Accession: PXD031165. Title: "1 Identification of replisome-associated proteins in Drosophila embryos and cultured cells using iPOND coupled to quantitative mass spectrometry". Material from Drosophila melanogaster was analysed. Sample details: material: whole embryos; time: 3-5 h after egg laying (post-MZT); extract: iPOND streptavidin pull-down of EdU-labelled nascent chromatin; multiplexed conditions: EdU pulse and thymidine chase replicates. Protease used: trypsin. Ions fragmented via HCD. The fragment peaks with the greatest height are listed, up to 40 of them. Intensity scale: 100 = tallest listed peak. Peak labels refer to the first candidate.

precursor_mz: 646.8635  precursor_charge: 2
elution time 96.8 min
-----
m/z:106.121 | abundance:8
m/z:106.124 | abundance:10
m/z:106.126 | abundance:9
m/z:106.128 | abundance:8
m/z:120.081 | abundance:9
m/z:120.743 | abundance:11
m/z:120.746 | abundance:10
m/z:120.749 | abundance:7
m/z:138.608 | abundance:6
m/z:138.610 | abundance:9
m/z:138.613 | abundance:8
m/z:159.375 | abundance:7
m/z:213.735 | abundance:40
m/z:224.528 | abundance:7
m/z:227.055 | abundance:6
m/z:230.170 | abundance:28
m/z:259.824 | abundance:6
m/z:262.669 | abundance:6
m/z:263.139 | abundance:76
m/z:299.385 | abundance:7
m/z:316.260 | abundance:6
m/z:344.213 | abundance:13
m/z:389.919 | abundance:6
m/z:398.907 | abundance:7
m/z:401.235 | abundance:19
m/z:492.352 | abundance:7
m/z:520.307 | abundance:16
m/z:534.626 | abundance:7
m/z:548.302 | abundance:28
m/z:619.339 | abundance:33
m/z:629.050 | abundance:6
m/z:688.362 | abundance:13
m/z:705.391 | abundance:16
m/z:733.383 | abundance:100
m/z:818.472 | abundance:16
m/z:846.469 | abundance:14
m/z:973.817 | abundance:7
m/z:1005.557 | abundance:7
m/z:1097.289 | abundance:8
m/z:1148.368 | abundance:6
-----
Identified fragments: 263.139 y2; 344.213 b1; 401.235 b2; 548.302 b3; 619.339 b4; 733.383 b5; 846.469 b6; 520.307 a3; 705.391 a5; 818.472 a6; 120.081 immonium F; 230.170 intact tag
Best hit: (+229.16)-NGFANLALPF, 99%
Modified residues: a TMT 6/10/11-plex tag on the N-terminus | Calculated monoisotopic mass: 1291.7128 Da | Mass error: -0.2 ppm | Share of listed intensity explained: 60% | Backbone bonds with an ion: 7 of 9 | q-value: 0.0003 | Observed mass: 1291.712 Da | Specificity: one end was not made by the enzyme